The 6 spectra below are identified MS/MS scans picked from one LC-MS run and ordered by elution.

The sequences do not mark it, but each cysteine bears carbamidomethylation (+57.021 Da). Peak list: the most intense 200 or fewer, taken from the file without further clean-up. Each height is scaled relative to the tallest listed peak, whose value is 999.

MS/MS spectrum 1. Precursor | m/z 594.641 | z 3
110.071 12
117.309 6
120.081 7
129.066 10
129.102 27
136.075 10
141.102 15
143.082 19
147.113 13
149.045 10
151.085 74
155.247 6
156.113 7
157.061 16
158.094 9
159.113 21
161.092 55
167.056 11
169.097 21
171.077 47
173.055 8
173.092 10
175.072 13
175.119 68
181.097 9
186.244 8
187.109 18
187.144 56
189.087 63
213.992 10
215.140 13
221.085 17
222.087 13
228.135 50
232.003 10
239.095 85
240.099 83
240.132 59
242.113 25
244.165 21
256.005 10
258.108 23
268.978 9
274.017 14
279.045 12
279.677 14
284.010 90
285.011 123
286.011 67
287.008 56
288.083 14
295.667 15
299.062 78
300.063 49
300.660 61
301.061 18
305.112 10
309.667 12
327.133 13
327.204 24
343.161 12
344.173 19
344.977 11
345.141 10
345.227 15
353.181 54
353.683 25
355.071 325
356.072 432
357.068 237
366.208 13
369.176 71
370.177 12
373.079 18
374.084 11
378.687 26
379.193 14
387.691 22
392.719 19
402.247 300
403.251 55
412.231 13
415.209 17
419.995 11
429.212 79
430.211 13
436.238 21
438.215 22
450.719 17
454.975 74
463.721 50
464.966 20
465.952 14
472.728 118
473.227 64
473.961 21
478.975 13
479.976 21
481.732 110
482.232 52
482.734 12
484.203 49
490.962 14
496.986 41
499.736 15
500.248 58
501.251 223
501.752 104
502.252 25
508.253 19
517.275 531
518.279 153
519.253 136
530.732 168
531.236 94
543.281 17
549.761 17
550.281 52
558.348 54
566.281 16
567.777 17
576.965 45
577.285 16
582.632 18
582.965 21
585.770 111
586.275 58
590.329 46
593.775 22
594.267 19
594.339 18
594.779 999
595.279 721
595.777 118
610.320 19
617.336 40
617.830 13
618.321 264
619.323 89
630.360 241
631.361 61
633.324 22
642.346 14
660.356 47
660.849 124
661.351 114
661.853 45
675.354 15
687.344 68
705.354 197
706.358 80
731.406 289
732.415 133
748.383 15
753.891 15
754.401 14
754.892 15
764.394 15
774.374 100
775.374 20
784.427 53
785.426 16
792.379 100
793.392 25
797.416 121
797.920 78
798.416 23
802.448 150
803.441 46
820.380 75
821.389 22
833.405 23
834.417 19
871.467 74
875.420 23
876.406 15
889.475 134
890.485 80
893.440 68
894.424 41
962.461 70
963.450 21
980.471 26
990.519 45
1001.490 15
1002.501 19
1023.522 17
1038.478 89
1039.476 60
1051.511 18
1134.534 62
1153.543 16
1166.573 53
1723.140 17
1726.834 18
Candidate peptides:
1) RTSSSVSSTSATIN[Deamidated]GGLR 99%
Species: Homo sapiens
Explained peaks:
  175.119 y1
  345.227 y3
  402.247 y4
  517.275 y5
  630.360 y6
  731.406 y7
  366.208 y7++
  802.448 y8
  889.475 y9
  990.519 y10
  519.253 b5
  618.321 b6
  309.667 b6++
  705.354 b7
  353.181 b7++
  792.379 b8
  893.440 b9
  980.471 b10
  1051.511 b11
  633.324 b13++
  158.094 y1-NH3
  500.248 y5-NH3
  784.427 y8-H2O
  392.719 y8-H2O++
  871.467 y9-H2O
  436.238 y9-H2O++
  300.660 b6-H2O++
  687.344 b7-H2O
  344.173 b7-H2O++
  774.374 b8-H2O
  387.691 b8-H2O++
  875.420 b9-H2O
  876.406 b9-NH3
  438.215 b9-H2O++
  962.461 b10-H2O
  963.450 b10-NH3
  481.732 b10-H2O++
  1134.534 b12-H2O
  567.777 b12-H2O++
  590.329 a6
  764.394 a8
  157.061 int(SS-H2O)
  159.113 int(SV-CO)
  161.092 int(TS-CO)
  169.097 int(SV-H2O)
  171.077 int(TS-H2O)
  173.055 int(N[Deamidated]G)
  173.092 int(AT)
  175.072 int(SS)
  187.109 int(SV)
  187.144 int(TI-CO)
  189.087 int(TS)
  215.140 int(TI)
  228.135 int(GGL)
  343.161 int(IN[Deamidated]GG)
  353.683 b7++ M+1
  403.251 y4 M+1
  482.232 b10-H2O++ M+1
  482.734 b10-H2O++ M+2
  518.279 y5 M+1
  619.323 b6 M+1
  631.361 y6 M+1
  706.358 b7 M+1
  732.415 y7 M+1
  775.374 b8-H2O M+1
  785.426 y8-H2O M+1
  890.485 y9 M+1

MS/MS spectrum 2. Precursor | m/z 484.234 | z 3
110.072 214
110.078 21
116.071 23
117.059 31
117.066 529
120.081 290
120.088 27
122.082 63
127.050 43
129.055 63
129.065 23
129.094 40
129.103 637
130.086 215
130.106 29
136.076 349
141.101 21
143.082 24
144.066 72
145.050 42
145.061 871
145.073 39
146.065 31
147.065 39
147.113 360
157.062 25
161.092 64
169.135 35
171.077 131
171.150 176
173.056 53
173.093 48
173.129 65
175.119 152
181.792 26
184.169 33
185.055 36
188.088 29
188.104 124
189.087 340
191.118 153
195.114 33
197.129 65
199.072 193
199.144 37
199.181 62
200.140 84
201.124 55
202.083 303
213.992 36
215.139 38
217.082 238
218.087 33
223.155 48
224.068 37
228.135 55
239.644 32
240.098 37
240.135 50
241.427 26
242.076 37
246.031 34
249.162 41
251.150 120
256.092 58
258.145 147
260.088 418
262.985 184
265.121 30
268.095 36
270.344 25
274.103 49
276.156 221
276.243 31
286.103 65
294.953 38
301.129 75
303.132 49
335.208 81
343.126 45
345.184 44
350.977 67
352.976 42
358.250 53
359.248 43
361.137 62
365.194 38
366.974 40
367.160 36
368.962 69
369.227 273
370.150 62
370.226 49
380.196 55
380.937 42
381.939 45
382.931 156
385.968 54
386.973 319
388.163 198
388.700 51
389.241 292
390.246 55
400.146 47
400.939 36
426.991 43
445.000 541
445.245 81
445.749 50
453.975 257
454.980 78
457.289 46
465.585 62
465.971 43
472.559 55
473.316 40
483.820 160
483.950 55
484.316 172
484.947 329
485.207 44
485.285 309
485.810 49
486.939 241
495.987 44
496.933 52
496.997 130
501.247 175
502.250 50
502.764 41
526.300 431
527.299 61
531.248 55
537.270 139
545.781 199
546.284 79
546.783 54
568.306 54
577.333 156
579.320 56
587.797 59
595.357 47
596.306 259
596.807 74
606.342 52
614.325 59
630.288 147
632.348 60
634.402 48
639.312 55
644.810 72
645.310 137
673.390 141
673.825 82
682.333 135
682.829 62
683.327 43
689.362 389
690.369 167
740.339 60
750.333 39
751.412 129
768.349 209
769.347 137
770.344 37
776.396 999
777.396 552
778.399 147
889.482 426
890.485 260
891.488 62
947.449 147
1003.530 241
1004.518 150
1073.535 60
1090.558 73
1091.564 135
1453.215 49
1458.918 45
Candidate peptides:
1) SGN[Deamidated]TSNLSYHLEK 99%
Species: Homo sapiens
Explained peaks:
  147.113 y1
  276.156 y2
  389.241 y3
  526.300 y4
  689.362 y5
  345.184 y5++
  776.396 y6
  388.700 y6++
  889.482 y7
  445.245 y7++
  1003.530 y8
  1090.558 y9
  545.781 y9++
  596.306 y10++
  682.333 y12++
  145.061 b2
  260.088 b3
  361.137 b4
  129.103 y1-H2O
  130.086 y1-NH3
  258.145 y2-H2O
  1073.535 y9-NH3
  537.270 y9-NH3++
  587.797 y10-NH3++
  644.810 y11-H2O++
  645.310 y11-NH3++
  127.050 b2-H2O
  242.076 b3-H2O
  343.126 b4-H2O
  117.066 a2
  161.092 int(TS-CO)
  171.077 int(TS-H2O)
  173.056 int(GN[Deamidated])
  173.129 int(LS-CO)
  189.087 int(TS)
  199.072 int(N[Deamidated]T-H2O)
  200.140 int(NL-CO)
  201.124 int(LS)
  202.083 int(SN)
  217.082 int(N[Deamidated]T)
  223.155 int(HL-CO)
  228.135 int(NL)
  251.150 int(HL)
  256.092 int(GN[Deamidated]T-H2O)
  274.103 int(GN[Deamidated]T)
  301.129 int(YH)
  303.132 int(TSN)
  370.150 int(SYH-H2O)
  380.196 int(HLE)
  388.163 int(SYH)
  501.247 int(LSYH)
  110.072 immonium H
  136.076 immonium Y
  130.106 y1-H2O M+1
  146.065 b2 M+1
  218.087 int(N[Deamidated]T) M+1
  390.246 y3 M+1
  445.749 y7++ M+1
  502.250 int(LSYH) M+1
  527.299 y4 M+1
  546.284 y9++ M+1
  546.783 y9++ M+2
  596.807 y10++ M+1
  682.829 y12++ M+1
  683.327 y12++ M+2
  690.369 y5 M+1
  777.396 y6 M+1
  778.399 y6 M+2
  890.485 y7 M+1
  891.488 y7 M+2

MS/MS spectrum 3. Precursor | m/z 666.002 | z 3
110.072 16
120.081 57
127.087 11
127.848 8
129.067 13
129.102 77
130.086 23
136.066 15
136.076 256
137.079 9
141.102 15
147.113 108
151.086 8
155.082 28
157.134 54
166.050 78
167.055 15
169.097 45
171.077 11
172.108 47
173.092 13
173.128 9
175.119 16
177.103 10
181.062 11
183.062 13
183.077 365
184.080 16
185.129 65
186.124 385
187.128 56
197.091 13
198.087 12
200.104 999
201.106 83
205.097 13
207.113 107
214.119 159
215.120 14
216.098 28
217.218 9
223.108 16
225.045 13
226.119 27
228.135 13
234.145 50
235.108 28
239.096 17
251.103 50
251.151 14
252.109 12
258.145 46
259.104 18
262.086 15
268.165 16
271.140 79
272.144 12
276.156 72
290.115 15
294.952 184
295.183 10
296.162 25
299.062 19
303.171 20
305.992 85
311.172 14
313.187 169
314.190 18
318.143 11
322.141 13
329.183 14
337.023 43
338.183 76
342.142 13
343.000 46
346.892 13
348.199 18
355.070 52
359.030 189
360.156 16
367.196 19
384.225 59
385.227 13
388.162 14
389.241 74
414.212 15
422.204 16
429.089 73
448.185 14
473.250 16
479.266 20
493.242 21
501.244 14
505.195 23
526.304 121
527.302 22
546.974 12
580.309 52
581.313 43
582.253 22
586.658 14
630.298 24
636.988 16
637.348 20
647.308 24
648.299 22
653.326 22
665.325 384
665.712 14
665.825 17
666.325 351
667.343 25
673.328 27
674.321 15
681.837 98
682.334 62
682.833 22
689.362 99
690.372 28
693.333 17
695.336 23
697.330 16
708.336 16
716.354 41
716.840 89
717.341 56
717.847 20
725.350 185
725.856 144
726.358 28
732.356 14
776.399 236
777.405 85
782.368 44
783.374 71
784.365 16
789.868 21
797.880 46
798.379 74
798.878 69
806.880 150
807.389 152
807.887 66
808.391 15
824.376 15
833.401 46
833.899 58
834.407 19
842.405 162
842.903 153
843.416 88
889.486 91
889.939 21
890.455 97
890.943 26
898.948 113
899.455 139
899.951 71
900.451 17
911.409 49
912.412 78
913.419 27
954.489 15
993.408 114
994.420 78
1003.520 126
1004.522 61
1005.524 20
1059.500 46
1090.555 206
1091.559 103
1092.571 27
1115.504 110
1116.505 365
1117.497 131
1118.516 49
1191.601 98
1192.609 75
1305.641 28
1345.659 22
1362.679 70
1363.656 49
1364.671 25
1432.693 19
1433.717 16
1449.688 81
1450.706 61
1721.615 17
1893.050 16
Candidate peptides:
1) AQIAYSGNTSNLSYHLEK 99%
Species: Homo sapiens
Explained peaks:
  147.113 y1
  276.156 y2
  389.241 y3
  526.304 y4
  689.362 y5
  776.399 y6
  889.486 y7
  1003.520 y8
  1090.555 y9
  1191.601 y10
  1305.641 y11
  653.326 y11++
  1362.679 y12
  681.837 y12++
  1449.688 y13
  725.350 y13++
  806.880 y14++
  842.405 y15++
  898.948 y16++
  200.104 b2
  313.187 b3
  384.225 b4
  129.102 y1-H2O
  130.086 y1-NH3
  258.145 y2-H2O
  716.354 y13-H2O++
  716.840 y13-NH3++
  797.880 y14-H2O++
  798.379 y14-NH3++
  833.401 y15-H2O++
  833.899 y15-NH3++
  889.939 y16-H2O++
  183.077 b2-NH3
  296.162 b3-NH3
  367.196 b4-NH3
  673.328 b7-H2O
  674.321 b7-NH3
  172.108 a2
  157.134 int(IA-CO)
  185.129 int(IA)
  198.087 int(NT-H2O)
  207.113 int(AY-CO)
  216.098 int(NT)
  223.108 int(YS-CO)
  228.135 int(NL)
  235.108 int(AY)
  251.103 int(YS)
  251.151 int(HL)
  259.104 int(SGN)
  322.141 int(AYS)
  388.162 int(SYH)
  414.212 int(YHL)
  501.244 int(LSYH)
  110.072 immonium H
  136.076 immonium Y
  137.079 immonium Y M+1
  184.080 b2-NH3 M+1
  201.106 b2 M+1
  252.109 int(YS) M+1
  314.190 b3 M+1
  385.227 b4 M+1
  527.302 y4 M+1
  682.334 y12++ M+1
  682.833 y12++ M+2
  717.341 y13-NH3++ M+1
  717.847 y13-NH3++ M+2
  725.856 y13++ M+1
  726.358 y13++ M+2
  777.405 y6 M+1
  798.878 y14-NH3++ M+1
  834.407 y15-NH3++ M+1
  842.903 y15++ M+1
  899.455 y16++ M+1
  899.951 y16++ M+2
  900.451 y16++ M+3
  1004.522 y8 M+1
  1005.524 y8 M+2
  1091.559 y9 M+1
  1092.571 y9 M+2
  1192.609 y10 M+1

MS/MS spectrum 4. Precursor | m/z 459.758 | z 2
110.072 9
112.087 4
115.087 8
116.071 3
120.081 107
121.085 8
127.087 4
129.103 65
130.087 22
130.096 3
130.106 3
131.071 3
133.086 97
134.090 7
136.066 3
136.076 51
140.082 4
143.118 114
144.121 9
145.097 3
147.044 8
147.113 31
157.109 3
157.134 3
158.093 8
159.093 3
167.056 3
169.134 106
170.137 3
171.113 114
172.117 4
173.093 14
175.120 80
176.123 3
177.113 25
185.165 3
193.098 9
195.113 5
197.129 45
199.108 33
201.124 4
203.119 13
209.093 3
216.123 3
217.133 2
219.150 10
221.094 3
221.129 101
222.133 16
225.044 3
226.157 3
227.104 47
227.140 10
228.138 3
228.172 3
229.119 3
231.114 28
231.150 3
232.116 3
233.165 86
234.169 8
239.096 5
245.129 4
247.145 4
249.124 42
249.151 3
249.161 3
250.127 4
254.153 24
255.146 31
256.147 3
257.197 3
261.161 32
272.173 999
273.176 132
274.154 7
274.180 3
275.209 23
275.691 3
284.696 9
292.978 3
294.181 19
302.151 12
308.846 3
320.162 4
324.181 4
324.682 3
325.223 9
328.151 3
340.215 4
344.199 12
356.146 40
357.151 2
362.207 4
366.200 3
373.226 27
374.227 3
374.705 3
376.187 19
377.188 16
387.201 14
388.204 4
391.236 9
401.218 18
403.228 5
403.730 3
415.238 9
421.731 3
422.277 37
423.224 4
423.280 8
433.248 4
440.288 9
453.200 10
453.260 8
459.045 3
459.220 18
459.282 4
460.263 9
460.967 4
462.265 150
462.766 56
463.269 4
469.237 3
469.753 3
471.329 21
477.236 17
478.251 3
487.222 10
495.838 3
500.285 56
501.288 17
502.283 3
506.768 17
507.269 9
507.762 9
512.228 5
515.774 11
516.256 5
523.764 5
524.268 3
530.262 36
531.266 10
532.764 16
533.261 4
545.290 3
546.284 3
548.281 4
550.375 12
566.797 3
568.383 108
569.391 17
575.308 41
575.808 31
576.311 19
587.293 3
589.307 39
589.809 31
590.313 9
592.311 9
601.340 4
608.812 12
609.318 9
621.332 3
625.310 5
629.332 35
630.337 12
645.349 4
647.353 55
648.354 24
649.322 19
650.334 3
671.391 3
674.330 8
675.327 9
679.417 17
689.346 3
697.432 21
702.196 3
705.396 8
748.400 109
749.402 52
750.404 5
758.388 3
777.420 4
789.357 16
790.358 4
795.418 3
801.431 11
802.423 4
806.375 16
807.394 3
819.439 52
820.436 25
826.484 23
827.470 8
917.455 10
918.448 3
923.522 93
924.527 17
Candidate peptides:
1) VATFLDPR 99%
Species: Homo sapiens
Explained peaks:
  175.120 y1
  272.173 y2
  387.201 y3
  500.285 y4
  647.353 y5
  324.181 y5++
  748.400 y6
  374.705 y6++
  819.439 y7
  171.113 b2
  157.109 y1-H2O
  158.093 y1-NH3
  255.146 y2-NH3
  801.431 y7-H2O
  254.153 b3-H2O
  401.218 b4-H2O
  629.332 b6-H2O
  143.118 a2
  145.097 int(AT-CO)
  173.093 int(AT)
  201.124 int(LD-CO)
  221.129 int(TF-CO)
  229.119 int(LD)
  231.114 int(TF-H2O)
  249.124 int(TF)
  302.151 int(ATF-H2O)
  320.162 int(ATF)
  344.199 int(TFL-H2O)
  362.207 int(TFL)
  376.187 int(FLD)
  433.248 int(ATFL)
  477.236 int(TFLD)
  112.087 immonium R-NH3
  120.081 immonium F
  121.085 immonium F M+1
  144.121 a2 M+1
  172.117 b2 M+1
  176.123 y1 M+1
  222.133 int(TF-CO) M+1
  232.116 int(TF-H2O) M+1
  250.127 int(TF) M+1
  256.147 y2-NH3 M+1
  273.176 y2 M+1
  274.180 y2 M+2
  324.682 y5++ M+1
  388.204 y3 M+1
  501.288 y4 M+1
  630.337 b6-H2O M+1
  648.354 y5 M+1
  749.402 y6 M+1
  750.404 y6 M+2
  820.436 y7 M+1
Probably mixed in: IFPVPEEPPVKK (3+), giving y1 147.113, b2 261.161, y2 275.209, y4 471.329, y5 568.383, y6 697.432, y8 923.522

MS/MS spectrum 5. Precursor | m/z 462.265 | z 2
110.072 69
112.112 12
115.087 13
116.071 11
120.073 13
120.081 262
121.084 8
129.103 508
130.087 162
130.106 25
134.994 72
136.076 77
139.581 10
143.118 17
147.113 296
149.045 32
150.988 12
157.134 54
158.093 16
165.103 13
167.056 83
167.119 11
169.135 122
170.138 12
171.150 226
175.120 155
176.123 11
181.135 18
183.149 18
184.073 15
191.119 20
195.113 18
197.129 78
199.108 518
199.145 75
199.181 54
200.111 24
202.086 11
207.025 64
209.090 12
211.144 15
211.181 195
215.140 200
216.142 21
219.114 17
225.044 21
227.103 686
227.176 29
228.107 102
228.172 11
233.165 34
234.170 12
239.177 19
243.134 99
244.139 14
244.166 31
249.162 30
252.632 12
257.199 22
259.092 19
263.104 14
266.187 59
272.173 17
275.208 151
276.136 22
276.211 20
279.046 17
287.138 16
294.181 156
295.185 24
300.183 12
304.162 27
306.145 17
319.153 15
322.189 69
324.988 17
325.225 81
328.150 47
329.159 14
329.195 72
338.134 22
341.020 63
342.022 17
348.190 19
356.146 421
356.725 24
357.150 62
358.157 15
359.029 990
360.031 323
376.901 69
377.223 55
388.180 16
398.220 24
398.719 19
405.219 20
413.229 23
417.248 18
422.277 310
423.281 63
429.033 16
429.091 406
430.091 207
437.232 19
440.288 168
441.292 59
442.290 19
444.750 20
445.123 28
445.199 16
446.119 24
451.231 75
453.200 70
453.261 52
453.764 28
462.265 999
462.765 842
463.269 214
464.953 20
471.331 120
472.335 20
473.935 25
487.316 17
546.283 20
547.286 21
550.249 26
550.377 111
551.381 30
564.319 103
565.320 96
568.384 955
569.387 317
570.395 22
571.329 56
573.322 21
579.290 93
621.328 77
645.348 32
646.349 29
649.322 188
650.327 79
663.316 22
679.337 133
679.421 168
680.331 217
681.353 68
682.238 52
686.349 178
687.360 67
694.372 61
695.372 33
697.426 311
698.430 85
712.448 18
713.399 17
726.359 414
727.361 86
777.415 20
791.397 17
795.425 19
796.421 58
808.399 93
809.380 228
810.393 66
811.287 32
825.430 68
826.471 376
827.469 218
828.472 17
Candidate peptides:
1) PEEPPVKK 99%
Species: Homo sapiens
Explained peaks:
  147.113 y1
  275.208 y2
  471.331 y4
  568.384 y5
  697.426 y6
  826.471 y7
  227.103 b2
  356.146 b3
  453.200 b4
  550.249 b5
  649.322 b6
  777.415 b7
  129.103 y1-H2O
  130.087 y1-NH3
  257.199 y2-H2O
  679.421 y6-H2O
  209.090 b2-H2O
  338.134 b3-H2O
  199.108 a2
  328.150 a3
  621.328 a6
  453.261 parent-H2O++
  462.265 parent++
  294.181 int(PPV)
  325.225 int(PVK)
  422.277 int(PPVK)
  130.106 y1-H2O M+1
  200.111 a2 M+1
  228.107 b2 M+1
  276.211 y2 M+1
  295.185 int(PPV) M+1
  357.150 b3 M+1
  423.281 int(PPVK) M+1
  453.764 parent-H2O++ M+1
  462.765 parent++ M+1
  463.269 parent++ M+2
  472.335 y4 M+1
  569.387 y5 M+1
  570.395 y5 M+2
  650.327 b6 M+1
  698.430 y6 M+1
  827.469 y7 M+1
  828.472 y7 M+2

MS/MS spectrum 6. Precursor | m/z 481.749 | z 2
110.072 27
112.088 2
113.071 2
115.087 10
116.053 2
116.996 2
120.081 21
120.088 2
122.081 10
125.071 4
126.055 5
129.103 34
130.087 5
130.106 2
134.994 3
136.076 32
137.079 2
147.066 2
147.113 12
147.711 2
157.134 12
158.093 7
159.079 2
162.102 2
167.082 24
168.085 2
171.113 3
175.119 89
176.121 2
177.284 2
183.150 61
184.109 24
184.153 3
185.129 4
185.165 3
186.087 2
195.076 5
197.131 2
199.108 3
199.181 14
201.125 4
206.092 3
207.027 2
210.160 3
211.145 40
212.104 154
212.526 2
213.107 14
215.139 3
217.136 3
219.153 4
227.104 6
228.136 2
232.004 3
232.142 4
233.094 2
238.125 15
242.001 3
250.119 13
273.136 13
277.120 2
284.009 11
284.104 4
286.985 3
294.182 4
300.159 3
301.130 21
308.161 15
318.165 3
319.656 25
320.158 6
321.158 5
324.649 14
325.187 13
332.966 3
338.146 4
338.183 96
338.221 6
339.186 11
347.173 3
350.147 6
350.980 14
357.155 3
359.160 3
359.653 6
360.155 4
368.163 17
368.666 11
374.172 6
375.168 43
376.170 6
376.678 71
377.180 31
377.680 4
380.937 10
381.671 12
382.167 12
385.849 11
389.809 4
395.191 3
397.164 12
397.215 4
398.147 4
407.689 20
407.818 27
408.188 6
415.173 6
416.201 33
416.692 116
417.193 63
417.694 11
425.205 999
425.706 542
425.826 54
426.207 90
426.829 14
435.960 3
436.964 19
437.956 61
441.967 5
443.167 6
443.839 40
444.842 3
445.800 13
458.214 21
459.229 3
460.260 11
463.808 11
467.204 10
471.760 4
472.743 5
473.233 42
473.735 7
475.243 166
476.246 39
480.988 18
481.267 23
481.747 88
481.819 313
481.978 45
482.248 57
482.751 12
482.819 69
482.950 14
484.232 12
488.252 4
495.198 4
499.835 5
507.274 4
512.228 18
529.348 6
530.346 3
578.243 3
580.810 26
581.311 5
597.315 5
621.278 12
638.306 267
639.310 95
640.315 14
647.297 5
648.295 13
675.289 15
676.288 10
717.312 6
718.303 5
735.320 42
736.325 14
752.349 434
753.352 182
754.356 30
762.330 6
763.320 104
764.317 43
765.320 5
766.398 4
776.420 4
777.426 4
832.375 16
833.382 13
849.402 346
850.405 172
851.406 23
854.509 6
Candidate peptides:
1) IPNYHYR 99%
Species: Homo sapiens
Explained peaks:
  175.119 y1
  338.183 y2
  475.243 y3
  638.306 y4
  319.656 y4++
  752.349 y5
  376.678 y5++
  849.402 y6
  425.205 y6++
  211.145 b2
  325.187 b3
  488.252 b4
  158.093 y1-NH3
  458.214 y3-NH3
  621.278 y4-NH3
  735.320 y5-NH3
  368.163 y5-NH3++
  832.375 y6-NH3
  416.692 y6-NH3++
  308.161 b3-NH3
  183.150 a2
  460.260 a4
  472.743 parent-H2O++
  473.233 parent-NH3++
  481.747 parent++
  184.109 int(PN-CO)
  212.104 int(PN)
  273.136 int(YH-CO)
  301.130 int(YH)
  375.168 int(PNY)
  415.173 int(NYH)
  512.228 int(PNYH)
  675.289 int(PNYHY)
  110.072 immonium H
  112.088 immonium R-NH3
  136.076 immonium Y
  137.079 immonium Y M+1
  176.121 y1 M+1
  184.153 a2 M+1
  213.107 int(PN) M+1
  320.158 y4++ M+1
  339.186 y2 M+1
  368.666 y5-NH3++ M+1
  376.170 int(PNY) M+1
  377.180 y5++ M+1
  377.680 y5++ M+2
  417.193 y6-NH3++ M+1
  417.694 y6-NH3++ M+2
  425.706 y6++ M+1
  426.207 y6++ M+2
  473.735 parent-NH3++ M+1
  476.246 y3 M+1
  482.248 parent++ M+1
  482.751 parent++ M+2
  639.310 y4 M+1
  640.315 y4 M+2
  676.288 int(PNYHY) M+1
  736.325 y5-NH3 M+1
  753.352 y5 M+1
  754.356 y5 M+2
  833.382 y6-NH3 M+1
  850.405 y6 M+1
  851.406 y6 M+2

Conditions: The sample was sourced from Homo sapiens. Peptides were fragmented with HCD.